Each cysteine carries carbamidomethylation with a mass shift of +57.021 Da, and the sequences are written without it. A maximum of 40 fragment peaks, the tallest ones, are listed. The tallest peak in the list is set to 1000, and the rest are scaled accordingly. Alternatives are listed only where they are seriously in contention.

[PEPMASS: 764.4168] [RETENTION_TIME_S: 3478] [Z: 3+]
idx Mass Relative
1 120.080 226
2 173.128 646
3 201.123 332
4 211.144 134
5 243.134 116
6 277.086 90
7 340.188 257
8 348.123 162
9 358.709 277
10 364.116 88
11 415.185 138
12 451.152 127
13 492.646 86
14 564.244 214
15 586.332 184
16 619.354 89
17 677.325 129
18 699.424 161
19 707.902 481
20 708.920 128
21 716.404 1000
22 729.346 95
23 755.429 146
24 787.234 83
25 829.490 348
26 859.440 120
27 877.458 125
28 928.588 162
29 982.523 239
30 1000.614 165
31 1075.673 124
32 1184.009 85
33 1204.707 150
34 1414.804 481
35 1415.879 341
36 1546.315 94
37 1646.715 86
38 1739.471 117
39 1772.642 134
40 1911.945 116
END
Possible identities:
  SLSSM[Oxidation]ELIPIEFVLPTSQRK (probable)
Mods: oxidation on M5
Formula: C102H171N25O32S
Precursor error: +1.9 ppm
Taxon: Homo sapiens
Order not shown by the fragments: S1-L2, S3-I8, P9-V13, T16-K20
Peaks accounted for: y5 (619.35), y6 (716.40), y6²⁺ (358.71), y7 (829.49), y12 (1414.80), y12²⁺ (707.90), b2 (201.12), a2 (173.13), IP internal (211.14), EL internal (243.13), M[Oxidation]E internal (277.09), PIE internal (340.19), SM[Oxidation]E internal (364.12), SSM[Oxidation]E internal (451.15), immonium F (120.08)

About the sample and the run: This sample is of Homo sapiens origin. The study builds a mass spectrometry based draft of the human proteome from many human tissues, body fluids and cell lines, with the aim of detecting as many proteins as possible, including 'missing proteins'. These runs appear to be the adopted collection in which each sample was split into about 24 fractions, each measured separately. Fragmentation was carried out by HCD.